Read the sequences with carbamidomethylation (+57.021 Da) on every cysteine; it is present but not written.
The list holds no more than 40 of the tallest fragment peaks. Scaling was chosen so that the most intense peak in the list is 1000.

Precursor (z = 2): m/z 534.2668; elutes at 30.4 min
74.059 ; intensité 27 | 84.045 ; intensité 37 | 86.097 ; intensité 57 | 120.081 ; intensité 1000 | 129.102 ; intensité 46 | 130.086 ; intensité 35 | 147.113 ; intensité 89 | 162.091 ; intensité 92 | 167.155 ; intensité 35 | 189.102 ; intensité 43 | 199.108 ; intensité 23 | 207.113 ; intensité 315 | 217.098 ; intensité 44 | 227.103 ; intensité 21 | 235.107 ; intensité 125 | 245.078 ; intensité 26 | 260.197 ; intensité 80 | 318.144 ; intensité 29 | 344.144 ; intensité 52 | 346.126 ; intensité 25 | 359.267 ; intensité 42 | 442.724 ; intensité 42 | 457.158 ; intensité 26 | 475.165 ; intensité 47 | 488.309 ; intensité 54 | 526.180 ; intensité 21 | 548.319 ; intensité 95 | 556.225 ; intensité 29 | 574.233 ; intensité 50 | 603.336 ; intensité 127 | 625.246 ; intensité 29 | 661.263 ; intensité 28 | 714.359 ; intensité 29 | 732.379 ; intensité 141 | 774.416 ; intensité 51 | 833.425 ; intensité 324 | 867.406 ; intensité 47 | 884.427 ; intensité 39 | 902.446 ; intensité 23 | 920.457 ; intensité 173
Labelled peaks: 147.113: y1 +K, 260.197: y2 +I, 359.267: y3 +V, 488.309: y4 +E, 603.336: y5 +D, 732.379: y6 +E, 833.425: y7 +T, 920.457: y8 +S, 235.107: b2 +FS, 129.102: y1-H2O, 130.086: y1-NH3, 902.446: y8-H2O, 217.098: b2-H2O, 318.144: b3-H2O, 207.113: a2, 245.078: int. ED, 344.144: int. DEV, 346.126: int. TED, 475.165: int. TEDE, 74.059: T immonium, 84.045: E-H2O immonium, 86.097: L/I immonium, 120.081: F immonium
Ranked matches:
- FSTEDEVIK | 0.99
Precursor mass error: +0.7 ppm; Share of listed intensity explained: 81%; Backbone bonds with an ion: 8 of 8; Measured neutral mass: 1066.519 Da; Order not fixed by the main ion series: none

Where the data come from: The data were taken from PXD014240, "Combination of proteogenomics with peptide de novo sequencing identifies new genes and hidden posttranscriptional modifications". Sample from Sordaria macrospora. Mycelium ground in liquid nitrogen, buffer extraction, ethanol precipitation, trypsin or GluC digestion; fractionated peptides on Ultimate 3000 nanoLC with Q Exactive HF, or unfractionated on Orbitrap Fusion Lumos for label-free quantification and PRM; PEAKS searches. Conditions of this sample: strain: R19027 (wild type); genotype: wild type; genome: PRJNA391581; material: mycelium; time: 7 days; medium: BMM liquid medium; method: trypsin digestion, pH 8. Proteolysis was carried out with trypsin.